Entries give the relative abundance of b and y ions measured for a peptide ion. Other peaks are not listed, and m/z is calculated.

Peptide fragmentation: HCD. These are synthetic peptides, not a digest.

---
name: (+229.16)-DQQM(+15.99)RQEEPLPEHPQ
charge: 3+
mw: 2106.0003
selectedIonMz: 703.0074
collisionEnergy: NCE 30
ions:
  244.1292: 100  # y2
  932.4465: 22  # b13^2
  863.9170: 17  # b12^2
  750.8693: 11  # b10^2
  147.0764: 9  # y1
  645.8009: 7  # b8^2
  345.1971: 6  # b1
  607.2834: 6  # y5
  381.1881: 4  # y3
  452.7290: 2  # b5^2
  581.2796: 2  # b7^2
  601.3143: 2  # b3
  817.4203: 2  # y7

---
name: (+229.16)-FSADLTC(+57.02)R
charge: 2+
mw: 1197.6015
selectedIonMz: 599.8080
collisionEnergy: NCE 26
ions:
  549.2814: 100  # y4
  650.3347: 100  # b4
  175.1190: 17  # y1
  822.3774: 17  # y7
  864.4664: 17  # b6

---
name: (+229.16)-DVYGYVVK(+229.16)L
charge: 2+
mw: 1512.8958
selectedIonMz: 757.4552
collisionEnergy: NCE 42
ions:
  345.1971: 100  # b1
  827.4137: 44  # b5
  444.2656: 39  # b2
  664.3503: 39  # b4
  489.3598: 32  # y2
  926.4821: 27  # b6
  588.4282: 22  # y3
  607.3289: 21  # b3
  687.4966: 10  # y4
  907.5814: 10  # y6
  1025.5505: 10  # b7
  1070.6448: 6  # y7
  691.9078: 5  # b8^2
  850.5599: 4  # y5
  1169.7131: 3  # y8

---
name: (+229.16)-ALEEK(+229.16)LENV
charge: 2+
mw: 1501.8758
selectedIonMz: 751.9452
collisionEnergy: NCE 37
ions:
  636.3842: 100  # b7^2
  693.4056: 72  # b8^2
  301.2073: 67  # b1
  515.3209: 56  # b5^2
  543.3340: 45  # b3
  571.8629: 45  # b6^2
  414.2914: 40  # b2
  672.3766: 36  # b4
  960.5563: 24  # y6
  1202.6830: 22  # y8
  831.5137: 20  # y5
  1089.5989: 19  # y7
  1029.6345: 4  # b5
  232.1292: 3  # y2

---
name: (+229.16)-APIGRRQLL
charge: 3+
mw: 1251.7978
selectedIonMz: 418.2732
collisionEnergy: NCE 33
ions:
  301.2073: 100  # b1
  132.1019: 21  # y1
  440.7876: 17  # b6^2
  476.8062: 14  # y8^2
  398.2601: 11  # b2
  362.7370: 6  # b5^2
  245.1860: 5  # y2
  371.7378: 4  # y6^2
  511.3441: 4  # b3
  529.3456: 4  # y4
  504.8168: 1  # b7^2

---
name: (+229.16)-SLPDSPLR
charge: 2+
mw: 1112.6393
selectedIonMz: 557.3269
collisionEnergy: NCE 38
ions:
  472.2878: 100  # y4
  642.3660: 63  # b4
  175.1190: 35  # y1
  430.2863: 30  # b2
  317.2022: 25  # b1
  729.3980: 22  # b5
  684.3675: 13  # y6
  385.2558: 6  # y3
  797.4516: 4  # y7
  939.5349: 4  # b7
  587.3148: 2  # y5
  826.4508: 2  # b6
  288.2030: 1  # y2

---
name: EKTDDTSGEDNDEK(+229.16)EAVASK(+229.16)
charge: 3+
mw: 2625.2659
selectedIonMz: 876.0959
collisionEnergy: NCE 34
ions:
  660.4004: 100  # y8^2
  774.9353: 59  # y10^2
  968.9968: 54  # y14^2
  534.3448: 50  # y3
  595.8791: 39  # y7^2
  961.9186: 37  # b15^2
  704.4504: 32  # y5
  376.2757: 31  # y1
  463.3078: 31  # y2
  997.4372: 28  # b16^2
  1307.4869: 28  # b12
  833.4930: 26  # y6
  1046.9714: 22  # b17^2
  633.4133: 21  # y4
  1134.5476: 20  # y17^2
  832.4488: 15  # y11^2
  897.3974: 14  # b14^2
  1082.4900: 13  # b18^2
  1192.4601: 7  # b11
  925.4808: 5  # y13^2